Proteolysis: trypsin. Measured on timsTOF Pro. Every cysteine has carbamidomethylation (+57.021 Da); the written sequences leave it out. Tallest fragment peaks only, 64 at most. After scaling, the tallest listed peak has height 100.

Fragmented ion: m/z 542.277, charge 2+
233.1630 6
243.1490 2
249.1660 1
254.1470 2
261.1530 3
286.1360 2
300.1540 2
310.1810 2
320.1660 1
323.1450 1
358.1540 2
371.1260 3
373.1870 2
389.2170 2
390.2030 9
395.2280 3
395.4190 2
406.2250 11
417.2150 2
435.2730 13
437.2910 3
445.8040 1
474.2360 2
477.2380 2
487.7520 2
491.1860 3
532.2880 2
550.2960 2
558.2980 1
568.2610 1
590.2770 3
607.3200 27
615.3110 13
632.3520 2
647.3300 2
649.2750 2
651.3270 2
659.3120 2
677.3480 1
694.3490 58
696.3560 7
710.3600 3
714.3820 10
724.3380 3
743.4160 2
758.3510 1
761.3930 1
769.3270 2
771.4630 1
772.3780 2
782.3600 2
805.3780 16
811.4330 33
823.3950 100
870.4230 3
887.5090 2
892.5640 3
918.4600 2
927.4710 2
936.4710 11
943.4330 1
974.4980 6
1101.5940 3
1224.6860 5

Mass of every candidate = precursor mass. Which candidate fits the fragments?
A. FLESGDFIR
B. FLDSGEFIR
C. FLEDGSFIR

Candidate A.

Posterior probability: 99%
Annotated peaks:
  233.1630 a2+
  243.1490 b2-H2O+
  390.2030 b3+
  435.2730 y3+
  477.2380 b4+
  532.2880 y4-H2O+
  550.2960 y4+
  607.3200 y5+
  649.2750 b6+
  694.3490 y6+
  805.3780 y7-H2O+
  823.3950 y7+
  918.4600 y8-H2O+
  936.4710 y8+